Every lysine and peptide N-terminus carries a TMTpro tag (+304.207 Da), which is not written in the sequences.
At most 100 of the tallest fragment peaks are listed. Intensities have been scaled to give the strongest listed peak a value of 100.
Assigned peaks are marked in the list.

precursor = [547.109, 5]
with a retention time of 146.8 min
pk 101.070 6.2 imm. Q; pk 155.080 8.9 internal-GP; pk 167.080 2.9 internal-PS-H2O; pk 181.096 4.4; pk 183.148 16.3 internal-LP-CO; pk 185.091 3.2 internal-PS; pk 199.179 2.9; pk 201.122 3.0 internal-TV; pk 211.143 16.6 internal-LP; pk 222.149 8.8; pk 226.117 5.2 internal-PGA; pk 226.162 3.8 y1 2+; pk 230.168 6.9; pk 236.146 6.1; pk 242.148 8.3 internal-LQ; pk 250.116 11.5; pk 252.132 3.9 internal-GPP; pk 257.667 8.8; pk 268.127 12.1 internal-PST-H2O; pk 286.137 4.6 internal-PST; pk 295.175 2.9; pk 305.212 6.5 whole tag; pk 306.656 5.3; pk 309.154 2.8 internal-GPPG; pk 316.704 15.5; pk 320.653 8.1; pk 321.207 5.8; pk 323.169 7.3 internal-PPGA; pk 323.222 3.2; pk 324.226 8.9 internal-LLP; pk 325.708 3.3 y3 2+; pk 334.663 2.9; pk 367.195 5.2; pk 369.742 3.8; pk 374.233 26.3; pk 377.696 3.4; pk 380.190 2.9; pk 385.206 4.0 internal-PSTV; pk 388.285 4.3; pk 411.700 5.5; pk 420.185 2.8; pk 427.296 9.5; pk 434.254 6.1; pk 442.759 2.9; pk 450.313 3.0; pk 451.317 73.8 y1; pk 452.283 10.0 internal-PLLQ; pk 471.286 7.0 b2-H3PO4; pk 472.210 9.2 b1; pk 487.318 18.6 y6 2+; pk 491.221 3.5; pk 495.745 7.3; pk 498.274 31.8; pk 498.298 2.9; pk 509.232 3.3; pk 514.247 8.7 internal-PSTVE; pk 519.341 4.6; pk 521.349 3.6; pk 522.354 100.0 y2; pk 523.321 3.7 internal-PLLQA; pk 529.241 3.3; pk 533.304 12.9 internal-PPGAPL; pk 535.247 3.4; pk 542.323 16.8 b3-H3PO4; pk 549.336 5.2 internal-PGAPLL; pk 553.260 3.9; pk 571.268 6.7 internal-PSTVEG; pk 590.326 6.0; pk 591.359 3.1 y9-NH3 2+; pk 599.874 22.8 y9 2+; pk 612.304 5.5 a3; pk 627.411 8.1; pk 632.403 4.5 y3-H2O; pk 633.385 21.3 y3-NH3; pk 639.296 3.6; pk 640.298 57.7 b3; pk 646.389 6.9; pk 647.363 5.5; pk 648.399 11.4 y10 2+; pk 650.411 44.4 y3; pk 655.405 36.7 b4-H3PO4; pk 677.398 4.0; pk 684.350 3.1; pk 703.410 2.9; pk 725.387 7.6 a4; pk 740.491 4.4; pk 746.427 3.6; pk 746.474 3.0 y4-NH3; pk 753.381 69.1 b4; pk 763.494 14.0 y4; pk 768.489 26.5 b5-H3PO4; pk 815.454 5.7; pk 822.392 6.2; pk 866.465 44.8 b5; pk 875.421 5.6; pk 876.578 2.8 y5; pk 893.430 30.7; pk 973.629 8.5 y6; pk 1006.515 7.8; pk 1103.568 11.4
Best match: S[Phospho]PALLPSTVEGPPGAPLLQAK [high]
Mods: phosphorylation on S1 | Molecular formula: C109[13C]14H206N25[15N]4O37P | Bond coverage: 12 of 20 | Observed mass: 2730.509 Da

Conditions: The sample: fraction: 5. Proteolysis: trypsin. Fragmented using HCD.